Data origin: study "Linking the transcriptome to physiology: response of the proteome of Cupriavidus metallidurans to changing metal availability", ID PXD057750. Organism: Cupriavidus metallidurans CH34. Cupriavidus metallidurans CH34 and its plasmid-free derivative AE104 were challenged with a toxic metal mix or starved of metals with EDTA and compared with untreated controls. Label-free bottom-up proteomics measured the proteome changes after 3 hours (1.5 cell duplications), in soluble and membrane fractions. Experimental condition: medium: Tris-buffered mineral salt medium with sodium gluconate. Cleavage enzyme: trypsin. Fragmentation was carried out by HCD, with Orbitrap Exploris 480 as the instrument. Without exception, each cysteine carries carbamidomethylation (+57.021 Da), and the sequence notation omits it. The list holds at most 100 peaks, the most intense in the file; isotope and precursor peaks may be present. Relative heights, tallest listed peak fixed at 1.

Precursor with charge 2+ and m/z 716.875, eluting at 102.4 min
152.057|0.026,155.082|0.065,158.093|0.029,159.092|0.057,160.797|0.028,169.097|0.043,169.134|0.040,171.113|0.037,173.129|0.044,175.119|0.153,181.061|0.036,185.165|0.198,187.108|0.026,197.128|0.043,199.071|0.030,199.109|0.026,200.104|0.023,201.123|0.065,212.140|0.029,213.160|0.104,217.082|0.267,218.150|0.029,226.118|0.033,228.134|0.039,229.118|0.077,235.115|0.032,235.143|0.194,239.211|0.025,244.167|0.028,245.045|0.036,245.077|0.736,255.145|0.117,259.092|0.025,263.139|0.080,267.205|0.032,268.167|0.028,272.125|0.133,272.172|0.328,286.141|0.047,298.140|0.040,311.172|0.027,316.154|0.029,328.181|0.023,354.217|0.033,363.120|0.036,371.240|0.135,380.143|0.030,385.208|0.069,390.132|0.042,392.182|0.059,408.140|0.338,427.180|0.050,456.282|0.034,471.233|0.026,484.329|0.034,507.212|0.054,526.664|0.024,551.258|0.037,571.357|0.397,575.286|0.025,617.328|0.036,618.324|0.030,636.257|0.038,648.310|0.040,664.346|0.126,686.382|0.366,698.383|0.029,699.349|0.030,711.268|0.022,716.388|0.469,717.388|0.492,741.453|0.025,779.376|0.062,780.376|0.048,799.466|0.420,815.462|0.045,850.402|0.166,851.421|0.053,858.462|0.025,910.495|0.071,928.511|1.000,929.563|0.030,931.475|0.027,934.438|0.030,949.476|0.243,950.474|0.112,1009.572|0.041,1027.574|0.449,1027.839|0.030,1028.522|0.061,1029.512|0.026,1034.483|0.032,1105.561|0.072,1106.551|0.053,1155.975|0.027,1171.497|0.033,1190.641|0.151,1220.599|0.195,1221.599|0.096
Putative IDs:
* LVDGVVADIMTSGR, near certain
PTMs: none; Formula: C60H105N17O21S; Backbone bonds with an ion: 9 of 13; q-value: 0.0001; Measured neutral mass: 1431.735 Da; Order not fixed by the main ion series: L1-V2, M10-G13
Assignments: 158.09 -> y1-17, 175.12 -> y1, 185.17 -> a2, 213.16 -> b2, 328.18 -> b3, 385.21 -> b4, 551.26 -> y5, 664.35 -> y6, 779.38 -> y7, 780.38 -> y7 isotope, 850.40 -> y8, 931.48 -> y9-18, 949.48 -> y9, 950.47 -> y9 isotope, 1105.56 -> y11, 1220.60 -> y12, 1221.60 -> y12 isotope
Probably mixed in: DEYVELDSIVPR (2+), giving 245.08 -> b2, 272.17 -> y2, 371.24 -> y3, 408.14 -> b3, 507.21 -> b4, 571.36 -> y5, 686.38 -> y6, 799.47 -> y7, 928.51 -> y8, 1027.57 -> y9, 1190.64 -> y10